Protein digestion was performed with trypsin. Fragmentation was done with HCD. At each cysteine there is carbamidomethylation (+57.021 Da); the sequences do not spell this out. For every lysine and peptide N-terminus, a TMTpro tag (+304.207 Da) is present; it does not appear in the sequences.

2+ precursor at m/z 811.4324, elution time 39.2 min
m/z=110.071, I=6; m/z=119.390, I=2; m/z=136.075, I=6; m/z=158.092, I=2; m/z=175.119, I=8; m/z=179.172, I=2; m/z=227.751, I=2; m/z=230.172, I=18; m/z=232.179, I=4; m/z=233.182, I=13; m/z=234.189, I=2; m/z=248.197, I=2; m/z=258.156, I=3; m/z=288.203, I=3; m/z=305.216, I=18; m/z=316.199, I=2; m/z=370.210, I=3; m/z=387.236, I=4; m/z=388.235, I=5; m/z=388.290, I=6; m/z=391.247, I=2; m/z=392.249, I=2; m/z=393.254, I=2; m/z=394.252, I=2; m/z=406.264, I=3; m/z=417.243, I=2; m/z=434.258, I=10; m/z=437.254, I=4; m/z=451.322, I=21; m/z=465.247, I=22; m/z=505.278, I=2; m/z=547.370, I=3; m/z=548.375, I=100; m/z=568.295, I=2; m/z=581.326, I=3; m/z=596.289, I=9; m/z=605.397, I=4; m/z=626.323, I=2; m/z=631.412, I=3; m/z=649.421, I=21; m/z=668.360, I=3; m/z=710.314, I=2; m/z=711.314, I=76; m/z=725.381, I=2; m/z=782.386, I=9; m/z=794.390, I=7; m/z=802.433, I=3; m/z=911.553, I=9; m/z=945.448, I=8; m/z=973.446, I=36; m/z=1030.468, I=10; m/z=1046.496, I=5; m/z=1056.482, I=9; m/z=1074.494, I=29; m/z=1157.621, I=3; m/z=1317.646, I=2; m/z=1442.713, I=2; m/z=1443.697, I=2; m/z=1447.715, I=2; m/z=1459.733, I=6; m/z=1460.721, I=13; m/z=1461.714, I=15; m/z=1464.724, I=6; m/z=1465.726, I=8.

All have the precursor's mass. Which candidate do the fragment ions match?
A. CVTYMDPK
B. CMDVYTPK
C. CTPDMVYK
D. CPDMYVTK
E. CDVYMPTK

B, namely CMDVYTPK. Count of matched b and y ions: 5 for A, 10 for B, 3 for C, 3 for D and 5 for E.

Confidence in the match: 99%
Ions assigned:
| m/z | ion |
|---|---|
| 136.075 | imm Y |
| 305.216 | intact tag |
| 437.254 | a1 |
| 451.322 | y1 |
| 465.247 | b1 |
| 505.278 | y6-NH3^2 |
| 548.375 | y2 |
| 568.295 | a2 |
| 596.289 | b2 |
| 631.412 | y3-H2O |
| 649.421 | y3 |
| 711.314 | b3 |
| 802.433 | precursor-H2O^2 |
| 911.553 | y5 |
| 945.448 | a5 |
| 973.446 | b5 |
| 1046.496 | a6 |
| 1056.482 | b6-H2O |
| 1074.494 | b6 |
| 1157.621 | y7 |